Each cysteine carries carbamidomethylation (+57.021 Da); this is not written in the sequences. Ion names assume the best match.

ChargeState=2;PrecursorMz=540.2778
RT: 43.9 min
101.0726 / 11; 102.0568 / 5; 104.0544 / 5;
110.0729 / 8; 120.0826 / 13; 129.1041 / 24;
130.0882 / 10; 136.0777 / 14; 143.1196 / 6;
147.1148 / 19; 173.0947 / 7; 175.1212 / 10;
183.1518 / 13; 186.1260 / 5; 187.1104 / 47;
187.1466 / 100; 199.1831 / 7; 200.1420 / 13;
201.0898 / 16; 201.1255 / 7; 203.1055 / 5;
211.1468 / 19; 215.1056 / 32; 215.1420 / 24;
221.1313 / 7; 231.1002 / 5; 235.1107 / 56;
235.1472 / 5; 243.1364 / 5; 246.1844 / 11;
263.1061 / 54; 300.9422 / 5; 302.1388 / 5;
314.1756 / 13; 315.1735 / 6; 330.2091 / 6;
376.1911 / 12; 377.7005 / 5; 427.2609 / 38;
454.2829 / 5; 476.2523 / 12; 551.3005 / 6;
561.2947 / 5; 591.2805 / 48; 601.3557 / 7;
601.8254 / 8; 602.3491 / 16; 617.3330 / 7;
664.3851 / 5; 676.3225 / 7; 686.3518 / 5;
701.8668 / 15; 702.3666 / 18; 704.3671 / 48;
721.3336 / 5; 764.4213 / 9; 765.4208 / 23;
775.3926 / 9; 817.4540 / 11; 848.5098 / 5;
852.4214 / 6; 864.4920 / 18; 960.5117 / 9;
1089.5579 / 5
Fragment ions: 147.11 y1, 476.25 y5, 591.28 y6, 704.37 y7, 817.45 y8, 263.11 b2, 376.19 b3, 129.10 y1-H2O, 130.09 y1-NH3, 186.13 y2-H2O, 187.11 y2-NH3, 315.17 y3-NH3, 686.35 y7-H2O, 235.11 a2, 101.07 immonium Q, 120.08 immonium F
Plausible peptides: {"DFILN[+0.9840]GSQGK": "very strong"}
Mods: deamidation on N5
Monoisotopic mass: 1078.5295 Da
Error: +10.7 ppm
Intensity explained: 40%
Bonds covered: 5 of 9
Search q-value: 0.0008
Residues the ladder does not order: D1-F2, G6-G9

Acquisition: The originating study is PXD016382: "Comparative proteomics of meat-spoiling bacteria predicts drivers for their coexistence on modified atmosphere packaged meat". Conditions of this sample: material: bacterial cells; medium: meat simulation medium; time: exponential growth phase. Enzymatic digestion was performed using trypsin. These are HCD spectra acquired on Q Exactive HF-X.